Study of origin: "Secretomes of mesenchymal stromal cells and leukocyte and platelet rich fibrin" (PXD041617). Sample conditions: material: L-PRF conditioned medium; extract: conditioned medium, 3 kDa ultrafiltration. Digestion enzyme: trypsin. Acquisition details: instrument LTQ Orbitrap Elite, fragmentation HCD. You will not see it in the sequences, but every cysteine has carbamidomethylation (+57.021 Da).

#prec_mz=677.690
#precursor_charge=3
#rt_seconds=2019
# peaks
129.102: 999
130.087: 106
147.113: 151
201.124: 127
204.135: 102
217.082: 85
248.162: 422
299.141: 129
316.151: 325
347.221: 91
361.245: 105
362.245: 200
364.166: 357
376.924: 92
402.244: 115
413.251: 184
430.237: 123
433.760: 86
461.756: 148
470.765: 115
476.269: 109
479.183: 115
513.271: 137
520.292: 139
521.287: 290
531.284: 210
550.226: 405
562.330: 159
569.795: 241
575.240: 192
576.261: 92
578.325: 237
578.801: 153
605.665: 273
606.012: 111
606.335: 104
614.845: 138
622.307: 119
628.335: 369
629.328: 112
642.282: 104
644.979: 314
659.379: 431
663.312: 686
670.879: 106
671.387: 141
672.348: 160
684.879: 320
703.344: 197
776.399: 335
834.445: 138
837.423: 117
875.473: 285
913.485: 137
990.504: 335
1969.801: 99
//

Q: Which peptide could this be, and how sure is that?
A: TDSRDKPLKDVIIADCGK 0.99

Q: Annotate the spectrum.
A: 129.102 (y1-H2O), 130.087 (y1-NH3), 147.113 (y1), 204.135 (y2), 217.082 (b2), 364.166 (y3), 479.183 (y4), 521.287 (b9^2+), 550.226 (y5), 569.795 (b10-H2O^2+), 575.240 (b5), 578.801 (b10^2+), 605.665 (y16^3+), 628.335 (b11^2+), 663.312 (y6), 684.879 (b12^2+), 703.344 (b6), 776.399 (y7), 834.445 (b15^2+), 875.473 (y8), 913.485 (b8), 990.504 (y9)